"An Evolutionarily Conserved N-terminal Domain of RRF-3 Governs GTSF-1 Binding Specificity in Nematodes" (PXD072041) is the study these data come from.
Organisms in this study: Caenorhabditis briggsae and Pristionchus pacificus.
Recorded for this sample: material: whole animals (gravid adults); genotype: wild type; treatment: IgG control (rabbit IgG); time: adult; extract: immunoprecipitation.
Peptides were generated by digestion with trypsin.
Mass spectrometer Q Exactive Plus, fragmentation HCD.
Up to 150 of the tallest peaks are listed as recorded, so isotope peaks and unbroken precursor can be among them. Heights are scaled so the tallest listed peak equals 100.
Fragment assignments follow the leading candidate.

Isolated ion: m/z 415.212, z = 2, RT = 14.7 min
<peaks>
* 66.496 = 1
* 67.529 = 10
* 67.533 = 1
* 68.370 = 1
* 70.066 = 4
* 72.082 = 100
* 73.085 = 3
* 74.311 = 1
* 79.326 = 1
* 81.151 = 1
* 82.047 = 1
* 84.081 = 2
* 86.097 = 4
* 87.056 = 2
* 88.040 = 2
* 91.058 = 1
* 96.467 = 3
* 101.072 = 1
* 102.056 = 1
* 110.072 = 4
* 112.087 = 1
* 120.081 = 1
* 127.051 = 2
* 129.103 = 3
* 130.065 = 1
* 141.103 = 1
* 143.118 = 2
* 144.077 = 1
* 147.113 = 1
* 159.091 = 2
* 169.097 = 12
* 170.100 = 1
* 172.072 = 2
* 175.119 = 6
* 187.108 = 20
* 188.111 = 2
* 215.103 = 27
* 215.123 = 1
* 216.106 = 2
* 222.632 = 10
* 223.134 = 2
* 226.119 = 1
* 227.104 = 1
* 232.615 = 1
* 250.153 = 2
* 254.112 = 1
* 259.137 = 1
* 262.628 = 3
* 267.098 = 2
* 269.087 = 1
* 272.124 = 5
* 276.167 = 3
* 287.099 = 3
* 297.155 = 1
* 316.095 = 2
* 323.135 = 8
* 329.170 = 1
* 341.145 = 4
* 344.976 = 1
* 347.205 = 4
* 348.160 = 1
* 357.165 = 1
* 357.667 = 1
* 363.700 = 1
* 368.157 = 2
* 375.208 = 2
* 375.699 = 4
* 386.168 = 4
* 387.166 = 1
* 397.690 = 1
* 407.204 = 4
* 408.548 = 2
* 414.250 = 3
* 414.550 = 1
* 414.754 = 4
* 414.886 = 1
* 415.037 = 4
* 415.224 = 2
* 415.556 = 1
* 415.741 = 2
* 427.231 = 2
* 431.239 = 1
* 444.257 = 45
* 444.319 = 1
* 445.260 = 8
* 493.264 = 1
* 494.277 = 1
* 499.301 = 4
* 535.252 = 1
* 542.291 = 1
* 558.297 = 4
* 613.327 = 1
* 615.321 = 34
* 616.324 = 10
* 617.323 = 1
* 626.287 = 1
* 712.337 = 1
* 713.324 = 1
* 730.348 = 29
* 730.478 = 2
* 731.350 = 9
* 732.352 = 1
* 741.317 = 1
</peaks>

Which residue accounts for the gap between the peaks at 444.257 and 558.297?
gap=114.040; residue=asparagine (N); residue mass=114.043

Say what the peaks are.
y1 (175.12); y2 (276.17); y3 (347.21); y4 (444.26); y4++ (222.63); y5 (558.30); y6 (615.32); y7 (730.35); b2 (215.10); b3 (272.12); b4 (386.17); y2-NH3 (259.14); y4-NH3 (427.23); y7-H2O (712.34); y7-NH3 (713.32); y7-NH3++ (357.17); b3-H2O (254.11); b4-H2O (368.16); a2 (187.11); int PA-CO (141.10); int GN-CO (144.08); int PA (169.10); int GN (172.07); int DGN (287.10); imm. P (70.07); imm. V (72.08); imm. N (87.06); imm. D (88.04); imm. R-NH3 (112.09); imm. V isotope (73.09); int PA isotope (170.10); a2 isotope (188.11); b2 isotope (216.11); y4++ isotope (223.13); y7-NH3++ isotope (357.67); y4 isotope (445.26); y6 isotope (616.32); y6 2nd isotope (617.32); y7 isotope (731.35); y7 2nd isotope (732.35)

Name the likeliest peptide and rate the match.
#1 VDGNPATR [99%]